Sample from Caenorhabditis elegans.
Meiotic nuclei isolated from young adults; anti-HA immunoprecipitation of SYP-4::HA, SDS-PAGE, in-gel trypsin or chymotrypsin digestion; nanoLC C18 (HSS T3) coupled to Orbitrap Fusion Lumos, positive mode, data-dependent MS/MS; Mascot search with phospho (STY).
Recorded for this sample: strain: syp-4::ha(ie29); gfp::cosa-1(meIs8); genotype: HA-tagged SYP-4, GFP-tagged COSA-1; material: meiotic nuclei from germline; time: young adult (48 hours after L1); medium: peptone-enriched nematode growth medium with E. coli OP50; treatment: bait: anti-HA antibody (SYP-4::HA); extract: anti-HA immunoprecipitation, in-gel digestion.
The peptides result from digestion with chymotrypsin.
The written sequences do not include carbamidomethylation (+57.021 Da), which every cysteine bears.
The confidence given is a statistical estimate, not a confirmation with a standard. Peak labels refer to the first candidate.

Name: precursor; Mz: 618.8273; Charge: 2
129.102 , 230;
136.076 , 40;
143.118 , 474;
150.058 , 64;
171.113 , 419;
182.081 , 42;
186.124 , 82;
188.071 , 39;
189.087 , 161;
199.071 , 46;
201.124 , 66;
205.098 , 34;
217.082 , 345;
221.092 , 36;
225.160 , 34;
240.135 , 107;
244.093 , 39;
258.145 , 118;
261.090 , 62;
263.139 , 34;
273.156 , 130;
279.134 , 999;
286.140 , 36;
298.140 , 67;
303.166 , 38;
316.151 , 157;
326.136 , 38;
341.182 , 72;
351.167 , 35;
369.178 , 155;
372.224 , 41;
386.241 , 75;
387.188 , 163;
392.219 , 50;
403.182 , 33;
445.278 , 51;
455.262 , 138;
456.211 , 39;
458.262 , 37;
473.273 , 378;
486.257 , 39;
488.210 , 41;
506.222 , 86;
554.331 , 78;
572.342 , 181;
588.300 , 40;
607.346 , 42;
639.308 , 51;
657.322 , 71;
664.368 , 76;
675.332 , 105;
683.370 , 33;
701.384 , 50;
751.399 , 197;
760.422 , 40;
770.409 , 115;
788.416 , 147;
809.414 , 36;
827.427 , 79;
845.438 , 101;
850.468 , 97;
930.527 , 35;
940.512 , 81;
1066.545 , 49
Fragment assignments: immonium Y (136.076) | a2 (143.118) | b2 (171.113) | y1 (182.081) | internal GK (186.124) | internal SE-CO (189.087) | internal SE-H2O (199.071) | internal SL (201.124) | internal SE (217.082) | b3-H2O (240.135) | b3 (258.145) | internal SGK (273.156) | y2 (279.134) | internal VSE-H2O (298.140) | internal VSE (316.151) | b4-H2O (369.178) | internal VSGK (372.224) | internal GKSL (386.241) | b4 (387.188) | y3 (392.219) | internal SEVS (403.182) | a5 (458.262) | b5 (486.257) | y5 (607.346) | y6 (664.368) | y7 (751.399) | b9-H2O (827.427) | b9 (845.438) | y8 (850.468) | b10-H2O (940.512) | y10 (1066.545)
Possible peptides:
- AVSEVSGKSLPY (confident, 99%)
Chemical formula: C55H89N13O19 | Error: +0.2 ppm | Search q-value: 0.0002 | Protein's organism: Caenorhabditis elegans | Observed mass: 1235.640 Da | Termini: one end was not made by the enzyme | Residues the ladder does not order: A1-V2, K8-S9